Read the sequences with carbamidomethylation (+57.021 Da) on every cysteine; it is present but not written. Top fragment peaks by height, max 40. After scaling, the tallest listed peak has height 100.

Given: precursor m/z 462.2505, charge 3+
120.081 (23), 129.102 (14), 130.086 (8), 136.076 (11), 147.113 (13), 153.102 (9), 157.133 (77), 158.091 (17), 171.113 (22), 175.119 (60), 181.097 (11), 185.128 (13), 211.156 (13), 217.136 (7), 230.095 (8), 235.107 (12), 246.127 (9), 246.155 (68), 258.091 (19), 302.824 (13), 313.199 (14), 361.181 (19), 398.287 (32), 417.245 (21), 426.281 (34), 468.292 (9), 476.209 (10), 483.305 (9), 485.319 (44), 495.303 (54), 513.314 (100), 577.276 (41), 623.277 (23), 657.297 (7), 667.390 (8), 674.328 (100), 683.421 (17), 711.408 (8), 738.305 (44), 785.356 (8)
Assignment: RVGLSPTPCLER
Conf.: very strong, 99%
PTMs: only the fixed ones
Calculated mass: 1383.7293 Da
Mass error: +0.3 ppm
Cleavages seen: 7 of 11
Protein's organism: Proteus mirabilis
Peaks accounted for: 120.081 -> b2-NH3++; 158.091 -> y1-NH3; 171.113 -> internal-GL; 175.119 -> y1; 230.095 -> internal-PC-CO; 258.091 -> internal-PC; 313.199 -> b3; 398.287 -> a4; 417.245 -> y3; 426.281 -> b4; 485.319 -> a5; 495.303 -> b5-H2O; 513.314 -> b5; 577.276 -> y4; 657.297 -> y5-NH3; 674.328 -> y5; 683.421 -> a7; 711.408 -> b7
Further peaks fit a co-eluting peptide: ALDFDDAR, 2+, precursor 461.72. Ions: 185.128 -> b2; 246.155 -> y2; 361.181 -> y3; 476.209 -> y4; 623.277 -> y5; 738.305 -> y6

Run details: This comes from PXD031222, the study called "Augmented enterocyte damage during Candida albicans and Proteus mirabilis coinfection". The study's record names Candida albicans and Proteus mirabilis HI4320. The sample: strain: HI4320; medium: KBM cell culture medium; treatment: none (unconditioned medium); time: 5 h. Protein digestion was performed with trypsin. The peptides were measured on Q Exactive HF.